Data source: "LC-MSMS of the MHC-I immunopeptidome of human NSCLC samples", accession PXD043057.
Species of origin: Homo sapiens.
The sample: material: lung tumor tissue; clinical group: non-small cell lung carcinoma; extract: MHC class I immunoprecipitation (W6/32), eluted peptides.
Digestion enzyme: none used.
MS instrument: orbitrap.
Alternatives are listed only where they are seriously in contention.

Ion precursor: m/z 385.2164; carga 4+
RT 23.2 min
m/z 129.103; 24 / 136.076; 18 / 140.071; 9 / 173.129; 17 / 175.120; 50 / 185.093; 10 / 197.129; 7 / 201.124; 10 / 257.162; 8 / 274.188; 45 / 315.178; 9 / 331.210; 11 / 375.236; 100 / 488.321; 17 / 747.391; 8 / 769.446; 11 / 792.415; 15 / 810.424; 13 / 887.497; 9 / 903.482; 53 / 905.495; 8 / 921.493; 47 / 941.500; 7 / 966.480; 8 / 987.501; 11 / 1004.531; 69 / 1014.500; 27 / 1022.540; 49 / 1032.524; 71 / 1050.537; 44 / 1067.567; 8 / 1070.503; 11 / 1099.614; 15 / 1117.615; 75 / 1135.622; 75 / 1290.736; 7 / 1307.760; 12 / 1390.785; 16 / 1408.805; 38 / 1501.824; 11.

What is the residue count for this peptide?
12 residues.

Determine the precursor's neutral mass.
Neutral mass: 1536.836 Da; formula: (m/z − 1.00728) × 4.

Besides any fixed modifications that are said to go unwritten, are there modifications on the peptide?
None to report.

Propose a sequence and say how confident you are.
#1 ETYRRSKEITVR: 99%

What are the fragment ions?
| m/z | ion |
|---|---|
| 375.236 | y3 |
| 1032.524 | b8-18 |
| 903.482 | b7-18 |
| 175.120 | y1 |
| 1022.540 | a8 |
| 921.493 | b7 |
| 274.188 | y2 |
| 1050.537 | b8 |
| 1408.805 | y11 |
| 136.076 | Y immonium |
| 173.129 | int TV-28 |
| 488.321 | y4 |
| 1390.785 | y11-18 |
| 1307.760 | y10 |
| 201.124 | int TV |
| 257.162 | y2-17 |
| 1290.736 | y10-17 |

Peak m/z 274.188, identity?
m/z 274.188 is labelled y2, which refers to the last 2 residues (VR), charge 1+.

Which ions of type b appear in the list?
b7 and b8.

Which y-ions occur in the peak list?
y1, y2, y3, y4, y10 and y11.